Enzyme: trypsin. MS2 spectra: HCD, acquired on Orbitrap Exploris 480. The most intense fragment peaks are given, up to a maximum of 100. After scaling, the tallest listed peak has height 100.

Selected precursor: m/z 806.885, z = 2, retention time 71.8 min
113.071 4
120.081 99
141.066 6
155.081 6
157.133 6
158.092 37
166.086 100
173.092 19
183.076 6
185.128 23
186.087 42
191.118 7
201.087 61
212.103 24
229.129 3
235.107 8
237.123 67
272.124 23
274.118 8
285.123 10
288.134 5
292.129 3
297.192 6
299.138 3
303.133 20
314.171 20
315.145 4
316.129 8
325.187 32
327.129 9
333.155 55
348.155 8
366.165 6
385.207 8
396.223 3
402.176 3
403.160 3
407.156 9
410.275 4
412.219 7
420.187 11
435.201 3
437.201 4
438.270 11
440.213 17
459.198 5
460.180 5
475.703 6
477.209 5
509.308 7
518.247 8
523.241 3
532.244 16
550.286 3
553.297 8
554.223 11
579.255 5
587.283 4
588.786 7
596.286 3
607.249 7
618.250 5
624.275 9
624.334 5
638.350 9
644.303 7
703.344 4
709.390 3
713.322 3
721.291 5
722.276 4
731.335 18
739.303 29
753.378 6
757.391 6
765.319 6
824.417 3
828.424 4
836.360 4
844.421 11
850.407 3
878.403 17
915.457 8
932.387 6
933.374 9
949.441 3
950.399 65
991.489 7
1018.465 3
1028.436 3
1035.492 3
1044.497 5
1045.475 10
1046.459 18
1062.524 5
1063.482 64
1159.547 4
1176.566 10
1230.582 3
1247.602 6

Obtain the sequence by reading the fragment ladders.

The precursor m/z of 806.885 at charge 2+ translates to a neutral mass of 1611.755 Da.

Series: y; read from: C-terminus; start: water plus a proton (19.018):
y1 166.086: +147.068 = F
y2 237.123: +71.037 = A
y3 366.165: +129.042 = E
y4 437.201: +71.036 = A
y5 550.286: +113.085 = L/I
Taking the last y ion from MH+ leaves 1062.48 = a stretch that the mass alone does not identify

b series, read from the N-terminus, starting from a proton (1.007):
b2 186.087: +185.080 = possibly A + N, or G + Q
b3 333.155: +147.068 = F
b4 420.187: +87.032 = S
b5 477.209: +57.022 = G
b6 624.275: +147.066 = F
b7 739.303: +115.028 = D
b8 836.360: +97.057 = P
b9 950.399: +114.039 = N
b10 1063.482: +113.083 = L/I
b11 1176.566: +113.084 = L/I
b12 1247.602: +71.036 = A
From the last b ion to the whole peptide (MH+ - H2O): 347.15 = a stretch that the mass alone does not identify

That gives {185.080}FSGFDPNLLAEAF; these steps do not settle the rest. L is written for L/I.

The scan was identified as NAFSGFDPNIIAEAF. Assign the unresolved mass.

The gap of 185.080 is NA, calculated 185.080.
Whole peptide: calculated 1611.757 Da, measured 1611.755.

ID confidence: 99%
Peak annotations: immonium F 120.08; int IA-28 157.13; a2 158.09; y1 166.09; int AE-28 173.09; int AE-18 183.08; int IA 185.13; b2 186.09; int AE 201.09; int PN 212.10; int FS 235.11; y2 237.12; int AEA 272.12; int FSG-18 274.12; int FSG 292.13; int IAE 314.17; b3-18 315.15; b3-17 316.13; int PNI 325.19; int DPN 327.13; b3 333.16; y3-18 348.16; y3 366.17; int IAEA 385.21; b4-18 402.18; b4-17 403.16; int SGFD 407.16; b4 420.19; y4 437.20; int PNII 438.27; int DPNI 440.21; b5-18 459.20; b5-17 460.18; b5 477.21; int PNIIA 509.31; y5 550.29; b6-17 607.25; b6 624.28; int PNIIAE 638.35; b7-18 721.29; b7-17 722.28; b7 739.30; b8 836.36; b9-18 932.39; b9-17 933.37; b9 950.40; a10 1035.49; b10-18 1045.48; b10-17 1046.46; b10 1063.48; b11-17 1159.55; b11 1176.57; b12-17 1230.58; b12 1247.60